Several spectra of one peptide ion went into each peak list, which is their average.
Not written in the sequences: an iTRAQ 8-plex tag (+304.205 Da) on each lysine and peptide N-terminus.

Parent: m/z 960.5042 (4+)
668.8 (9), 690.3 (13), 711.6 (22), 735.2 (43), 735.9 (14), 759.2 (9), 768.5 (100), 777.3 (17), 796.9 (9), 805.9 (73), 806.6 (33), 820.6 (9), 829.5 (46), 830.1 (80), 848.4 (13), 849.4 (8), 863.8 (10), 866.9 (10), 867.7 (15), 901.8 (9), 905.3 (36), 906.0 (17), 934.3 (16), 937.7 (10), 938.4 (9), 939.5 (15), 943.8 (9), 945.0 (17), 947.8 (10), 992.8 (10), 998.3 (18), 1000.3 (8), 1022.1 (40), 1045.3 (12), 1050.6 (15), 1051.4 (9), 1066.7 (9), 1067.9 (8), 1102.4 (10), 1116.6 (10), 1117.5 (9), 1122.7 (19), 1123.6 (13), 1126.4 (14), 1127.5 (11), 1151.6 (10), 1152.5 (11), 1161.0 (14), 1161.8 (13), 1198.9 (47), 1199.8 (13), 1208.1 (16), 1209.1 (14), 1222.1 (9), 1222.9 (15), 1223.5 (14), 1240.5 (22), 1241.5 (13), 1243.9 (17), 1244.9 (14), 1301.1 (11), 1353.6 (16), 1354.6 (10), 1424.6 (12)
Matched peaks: {"y6": 690.3, "b18+++": 735.2, "b19+++": 768.5, "y7": 777.3, "b20+++": 805.9, "b5-H2O": 806.6, "b13++": 820.6, "b21+++": 829.5, "y8": 848.4, "y8 isotope": 849.4, "b23+++": 905.3, "b6": 937.7, "b17++ or b7-H2O": 1066.7, "b18++": 1102.4, "y10": 1126.4, "y10 isotope": 1127.5, "b19++": 1151.6, "b31+++": 1198.9, "b20++": 1208.1, "y11-NH3": 1223.5, "y11": 1240.5, "y11 isotope": 1241.5, "b21++": 1243.9, "y12": 1353.6, "y12 isotope": 1354.6, "y13": 1424.6}
Sequences that fit:
1. ILGVHIM[+15.9949]SPNAGELIHEAVLAINYDASSEDIAR (prob. 99%)
Mods: oxidation on M7
Formula: C161[13C]7H272N45[15N]O54S
Calculated mass: 3837.9878 Da
Intensity explained: 52%
Cleavages seen: 12 of 32
Source protein: Dihydrolipoyl dehydrogenase 2, mitochondrial (LPD2, Q9M5K2)
Residues: 449-481
Species: Arabidopsis thaliana
Residues whose order the peaks leave open: I1-I6, M7-E13, L14-A18, Y24-D25, S28-I31, A32-R33

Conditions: Organism: Arabidopsis thaliana. Fragmentation technique: CID. MS2 resolution: low (0.5 m/z tolerance).